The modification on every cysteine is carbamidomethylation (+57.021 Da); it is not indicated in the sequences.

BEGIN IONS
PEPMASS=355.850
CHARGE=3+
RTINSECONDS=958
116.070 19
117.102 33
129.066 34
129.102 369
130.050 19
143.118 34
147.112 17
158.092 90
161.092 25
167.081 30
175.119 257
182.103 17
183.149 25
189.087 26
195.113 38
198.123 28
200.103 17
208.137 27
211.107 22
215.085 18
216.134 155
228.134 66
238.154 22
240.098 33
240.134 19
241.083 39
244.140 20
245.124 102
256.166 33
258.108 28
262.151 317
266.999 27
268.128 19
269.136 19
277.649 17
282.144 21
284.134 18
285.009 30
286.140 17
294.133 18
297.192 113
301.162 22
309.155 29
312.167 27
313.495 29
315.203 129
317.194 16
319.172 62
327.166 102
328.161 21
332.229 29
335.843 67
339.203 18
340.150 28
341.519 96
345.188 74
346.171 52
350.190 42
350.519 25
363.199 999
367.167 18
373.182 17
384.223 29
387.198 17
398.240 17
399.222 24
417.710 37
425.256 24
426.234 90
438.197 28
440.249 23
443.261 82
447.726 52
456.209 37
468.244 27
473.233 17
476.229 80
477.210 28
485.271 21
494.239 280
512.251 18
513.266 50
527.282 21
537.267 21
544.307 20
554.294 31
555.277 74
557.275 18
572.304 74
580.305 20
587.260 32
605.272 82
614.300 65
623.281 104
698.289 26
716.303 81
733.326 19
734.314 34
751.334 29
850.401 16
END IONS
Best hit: SKVQEMTSR
Confidence: firm
Mods: none; Molecular formula: C42H76N14O16S; Calculated monoisotopic mass: 1064.5284 Da; Explained intensity: 61%; Bonds covered: 7 of 8; Source protein: Acrosomal protein KIAA1210 (KIAA1210, Q9ULL0); Protein positions: 1165-1173; Species: Homo sapiens; Observed mass: 1064.528 Da; Residues the ladder does not order: S1-K2
What each peak is: {"y1": 175.12, "y2": 262.15, "y3": 363.20, "y3(2+)": 182.10, "y4": 494.24, "y5": 623.28, "y6": 751.33, "y7": 850.40, "b2": 216.13, "b3": 315.20, "b4": 443.26, "b5": 572.30, "y1-17": 158.09, "y2-18": 244.14, "y2-17": 245.12, "y3-18": 345.19, "y3-17": 346.17, "y4-18": 476.23, "y4-17": 477.21, "y5-18": 605.27, "y6-18": 733.33, "y6-17": 734.31, "y6-18(2+)": 367.17, "b2-18": 198.12, "b3-18": 297.19, "b4-17": 426.23, "b5-18": 554.29, "b5-17": 555.28, "b5-18(2+)": 277.65, "a5": 544.31, "internal TS-28": 161.09, "internal TS": 189.09, "internal VQ": 228.13, "internal QE-18": 240.10, "internal QE": 258.11, "internal KVQE": 485.27}

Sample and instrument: Sample species: Homo sapiens. The sample: clinical group: histologically normal; time: adult; material: testis; extract: basic reversed-phase peptide fractionation; method: basic reversed-phase fractionation, LTQ Orbitrap Elite; fraction: 16. Enzyme used for proteolysis: trypsin. Precursor fragmentation: HCD.